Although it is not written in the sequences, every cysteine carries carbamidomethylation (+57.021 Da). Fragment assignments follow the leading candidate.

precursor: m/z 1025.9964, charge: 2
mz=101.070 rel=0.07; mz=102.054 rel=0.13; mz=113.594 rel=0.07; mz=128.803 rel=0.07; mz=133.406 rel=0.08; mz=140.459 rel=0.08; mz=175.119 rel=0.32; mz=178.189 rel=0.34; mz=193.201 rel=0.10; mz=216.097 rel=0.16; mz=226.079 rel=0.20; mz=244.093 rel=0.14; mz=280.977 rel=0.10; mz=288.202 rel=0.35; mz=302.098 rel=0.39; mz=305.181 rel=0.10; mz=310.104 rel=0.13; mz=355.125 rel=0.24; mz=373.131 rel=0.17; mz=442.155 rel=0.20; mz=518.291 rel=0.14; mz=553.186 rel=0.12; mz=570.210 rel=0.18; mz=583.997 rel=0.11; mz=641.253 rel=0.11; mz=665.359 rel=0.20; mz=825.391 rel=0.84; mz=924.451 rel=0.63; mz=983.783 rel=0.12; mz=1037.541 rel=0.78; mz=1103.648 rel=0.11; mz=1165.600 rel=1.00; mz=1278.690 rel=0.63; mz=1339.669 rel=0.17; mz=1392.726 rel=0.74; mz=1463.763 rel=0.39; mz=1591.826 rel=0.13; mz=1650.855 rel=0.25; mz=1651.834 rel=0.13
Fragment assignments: [(175.119, "y1 +R"), (288.202, "y2 +L"), (518.291, "y4 +TE"), (665.359, "y5 +F"), (825.391, "y6 +C"), (924.451, "y7 +V"), (1037.541, "y8 +L"), (1165.600, "y9 +Q"), (1278.690, "y10 +L"), (1392.726, "y11 +N"), (1463.763, "y12 +A"), (1591.826, "y13 +Q"), (244.093, "b2 +EN"), (373.131, "b3 +E"), (226.079, "b2-H2O"), (355.125, "b3-H2O"), (442.155, "b4-H2O"), (570.210, "b5-H2O"), (641.253, "b6-H2O"), (102.054, "a1"), (216.097, "a2"), (101.070, "immonium Q")]
Hits:
1. ENESQANLQLVCFTELR 99%
Elemental formula: C86H139N25O31S
Error: -0.3 ppm
Explained intensity: 76%
Measured neutral mass: 2049.978 Da
Stretches of unproven order: E1-N2, T14-E15

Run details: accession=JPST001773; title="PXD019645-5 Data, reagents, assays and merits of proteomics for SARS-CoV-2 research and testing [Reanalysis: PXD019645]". The digesting enzyme was trypsin. Spectrometer: Orbitrap Fusion Lumos.